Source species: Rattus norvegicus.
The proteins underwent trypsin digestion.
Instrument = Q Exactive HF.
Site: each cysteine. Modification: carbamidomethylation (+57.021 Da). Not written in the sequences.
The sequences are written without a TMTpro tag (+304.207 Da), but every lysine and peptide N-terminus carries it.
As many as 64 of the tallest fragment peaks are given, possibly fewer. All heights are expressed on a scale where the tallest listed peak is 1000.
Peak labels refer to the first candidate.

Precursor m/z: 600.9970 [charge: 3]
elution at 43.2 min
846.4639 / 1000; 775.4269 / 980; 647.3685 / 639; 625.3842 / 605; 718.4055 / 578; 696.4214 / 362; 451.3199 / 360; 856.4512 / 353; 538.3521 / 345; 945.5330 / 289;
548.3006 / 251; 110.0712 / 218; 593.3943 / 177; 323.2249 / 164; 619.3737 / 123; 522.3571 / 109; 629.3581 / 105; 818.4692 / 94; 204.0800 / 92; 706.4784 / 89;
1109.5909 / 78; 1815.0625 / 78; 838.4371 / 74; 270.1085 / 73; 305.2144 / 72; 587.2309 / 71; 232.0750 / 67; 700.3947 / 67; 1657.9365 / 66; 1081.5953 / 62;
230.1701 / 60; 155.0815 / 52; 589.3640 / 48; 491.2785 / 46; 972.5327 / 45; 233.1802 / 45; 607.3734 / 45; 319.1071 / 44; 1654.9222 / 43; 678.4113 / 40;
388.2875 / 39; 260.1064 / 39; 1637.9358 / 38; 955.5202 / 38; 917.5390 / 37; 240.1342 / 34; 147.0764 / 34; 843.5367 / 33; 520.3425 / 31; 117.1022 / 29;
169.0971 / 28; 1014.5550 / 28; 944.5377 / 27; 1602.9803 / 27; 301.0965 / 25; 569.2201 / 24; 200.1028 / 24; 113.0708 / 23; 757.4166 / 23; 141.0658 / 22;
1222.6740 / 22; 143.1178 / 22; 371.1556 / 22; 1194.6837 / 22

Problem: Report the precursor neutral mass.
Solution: 1799.969 Da = 3 × (m/z − 1.00728).

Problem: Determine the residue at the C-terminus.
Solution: K, that is, lysine.

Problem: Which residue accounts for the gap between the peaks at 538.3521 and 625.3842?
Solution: Taking the difference yields 87.0321, in agreement with serine (S), residue mass 87.0320.

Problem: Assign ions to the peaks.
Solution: 846.4639 -> b7, 775.4269 -> b6, 647.3685 -> b4, 625.3842 -> y3, 718.4055 -> b5, 696.4214 -> y4, 451.3199 -> y1, 856.4512 -> y5, 538.3521 -> y2, 945.5330 -> b8, 548.3006 -> b3, 619.3737 -> a4, 629.3581 -> b4-18, 818.4692 -> a7, 204.0800 -> int(CA-28), 838.4371 -> y5-18, 305.2144 -> intact tag, 232.0750 -> int(CA), 700.3947 -> b5-18, 491.2785 -> b2, 607.3734 -> y3-18, 319.1071 -> int(CAS), 678.4113 -> y4-18, 260.1064 -> int(VC), 955.5202 -> y6, 917.5390 -> a8, 520.3425 -> y2-18, 301.0965 -> int(CAS-18), 200.1028 -> int(AGA), 757.4166 -> b6-18

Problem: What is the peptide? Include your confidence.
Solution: GEGVAGAVCASSK, 99%